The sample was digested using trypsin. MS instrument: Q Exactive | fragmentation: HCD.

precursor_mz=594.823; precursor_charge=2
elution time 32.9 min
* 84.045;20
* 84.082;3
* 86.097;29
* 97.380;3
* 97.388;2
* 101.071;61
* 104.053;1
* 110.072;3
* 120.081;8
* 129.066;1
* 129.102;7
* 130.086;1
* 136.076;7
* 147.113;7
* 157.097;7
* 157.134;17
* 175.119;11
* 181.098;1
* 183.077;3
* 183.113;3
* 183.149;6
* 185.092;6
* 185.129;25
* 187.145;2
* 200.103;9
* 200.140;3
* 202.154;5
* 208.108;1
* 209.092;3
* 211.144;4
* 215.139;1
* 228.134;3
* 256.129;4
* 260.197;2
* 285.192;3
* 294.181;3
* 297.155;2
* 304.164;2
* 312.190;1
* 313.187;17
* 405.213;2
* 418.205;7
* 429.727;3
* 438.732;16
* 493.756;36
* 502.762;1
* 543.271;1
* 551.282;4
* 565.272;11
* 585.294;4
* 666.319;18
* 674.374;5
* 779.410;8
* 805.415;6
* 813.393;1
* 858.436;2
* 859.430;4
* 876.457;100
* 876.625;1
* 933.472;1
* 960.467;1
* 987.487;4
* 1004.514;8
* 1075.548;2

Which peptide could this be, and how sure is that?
{"LAQPLTFNER": "99%"}

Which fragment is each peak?
imm. E-H2O 84.05, imm. L/I 86.10, imm. Q 101.07, imm. F 120.08, a2 157.13, y1 175.12, int(PL-CO) 183.15, b2 185.13, int(LT-CO) 187.15, int(AQ) 200.10, int(PL) 211.14, int(LT) 215.14, a3 285.19, int(PLT-H2O) 294.18, int(AQP) 297.16, y2 304.16, int(PLT) 312.19, b3 313.19, y3 418.21, y7-H2O^2 429.73, y7^2 438.73, y8-H2O^2 493.76, y8^2 502.76, y4 565.27, y5 666.32, y6 779.41, y7-NH3 859.43, y7 876.46, y8-NH3 987.49, y8 1004.51, y9 1075.55

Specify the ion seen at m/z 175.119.
The ion observed at m/z 175.119 is y1. It represents the last residue (R), charge 1+.

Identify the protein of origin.
Peptidase S1 domain-containing protein (PSYICH_LOCUS6368, A0A9P0CR72), residues 125 to 134; it is shared, with other genes numbering 1.

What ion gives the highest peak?
What appears at m/z 876.457 is y7, namely the last 7 residues (PLTFNER), charge 1+.

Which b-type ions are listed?
b2 and b3.